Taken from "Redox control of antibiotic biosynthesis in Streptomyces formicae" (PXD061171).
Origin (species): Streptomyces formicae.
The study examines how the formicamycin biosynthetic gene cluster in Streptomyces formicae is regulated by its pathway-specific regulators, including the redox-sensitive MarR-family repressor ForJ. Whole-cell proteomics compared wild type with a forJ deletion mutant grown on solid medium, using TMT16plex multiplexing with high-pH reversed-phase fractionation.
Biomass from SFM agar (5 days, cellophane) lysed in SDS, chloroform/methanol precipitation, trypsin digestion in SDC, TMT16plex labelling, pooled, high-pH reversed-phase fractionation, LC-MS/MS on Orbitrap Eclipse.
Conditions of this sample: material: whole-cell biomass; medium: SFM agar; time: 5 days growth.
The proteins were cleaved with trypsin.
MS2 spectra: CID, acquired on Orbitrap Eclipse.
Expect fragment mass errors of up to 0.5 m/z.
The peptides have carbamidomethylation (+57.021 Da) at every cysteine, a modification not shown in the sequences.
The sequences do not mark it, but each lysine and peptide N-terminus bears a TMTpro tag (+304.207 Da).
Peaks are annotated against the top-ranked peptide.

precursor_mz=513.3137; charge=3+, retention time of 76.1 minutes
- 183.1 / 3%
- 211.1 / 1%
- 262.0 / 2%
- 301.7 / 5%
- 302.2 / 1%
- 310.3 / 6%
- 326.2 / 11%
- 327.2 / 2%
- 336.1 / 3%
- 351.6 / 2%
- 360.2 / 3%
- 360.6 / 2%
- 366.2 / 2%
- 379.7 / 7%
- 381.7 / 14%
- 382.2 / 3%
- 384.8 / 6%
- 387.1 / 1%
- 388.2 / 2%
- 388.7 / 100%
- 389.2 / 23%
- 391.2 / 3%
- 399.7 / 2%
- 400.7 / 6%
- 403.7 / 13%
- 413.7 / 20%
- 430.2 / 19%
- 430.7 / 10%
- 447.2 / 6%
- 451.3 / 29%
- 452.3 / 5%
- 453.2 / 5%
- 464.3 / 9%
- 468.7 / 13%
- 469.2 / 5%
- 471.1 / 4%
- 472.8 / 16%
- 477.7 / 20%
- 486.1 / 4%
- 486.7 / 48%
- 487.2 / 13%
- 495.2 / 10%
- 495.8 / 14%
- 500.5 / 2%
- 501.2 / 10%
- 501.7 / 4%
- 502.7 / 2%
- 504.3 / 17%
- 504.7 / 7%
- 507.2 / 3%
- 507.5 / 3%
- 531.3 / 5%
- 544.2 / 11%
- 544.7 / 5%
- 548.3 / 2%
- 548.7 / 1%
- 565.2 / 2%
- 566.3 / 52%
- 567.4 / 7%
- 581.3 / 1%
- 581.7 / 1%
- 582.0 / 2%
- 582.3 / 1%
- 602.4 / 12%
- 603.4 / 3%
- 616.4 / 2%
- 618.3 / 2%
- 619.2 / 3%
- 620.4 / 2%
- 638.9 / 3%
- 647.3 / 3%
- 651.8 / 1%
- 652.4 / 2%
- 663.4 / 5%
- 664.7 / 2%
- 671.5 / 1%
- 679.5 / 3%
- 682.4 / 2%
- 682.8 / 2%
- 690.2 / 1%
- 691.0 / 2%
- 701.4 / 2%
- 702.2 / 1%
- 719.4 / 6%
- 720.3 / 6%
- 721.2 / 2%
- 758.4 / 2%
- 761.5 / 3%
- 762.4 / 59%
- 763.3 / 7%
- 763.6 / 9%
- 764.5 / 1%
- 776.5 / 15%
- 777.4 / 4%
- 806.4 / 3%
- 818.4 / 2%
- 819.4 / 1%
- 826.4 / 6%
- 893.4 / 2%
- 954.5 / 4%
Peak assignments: 451.3 = y1 +K, 566.3 = y2 +D, 679.5 = y3 +L, 776.5 = y4 +P, 388.7 = y4^2, 468.7 = y5^2 +C, 504.3 = y6^2 +A, 531.3 = b2 +IL, 602.4 = b3 +A, 762.4 = b4 +C, 381.7 = b4^2, 430.2 = b5^2 +P, 486.7 = b6^2 +L, 544.2 = b7^2 +D, 477.7 = b6-H2O^2, 452.3 = y1 13C, 567.4 = y2 13C, 603.4 = b3 13C, 763.3 = b4 13C, 777.4 = y4 13C
Rank 1: ILACPLDK
Estimated probability: 99%
Chemical formula: C57[13C]14H122N12[15N]4O18S | Error: -0.1 ppm | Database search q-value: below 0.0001 | From protein: Protein YcaR in KDO2-Lipid A biosynthesis cluster (KY5_2496, A0A291Q7W3) | Neutral mass: 1536.919 Da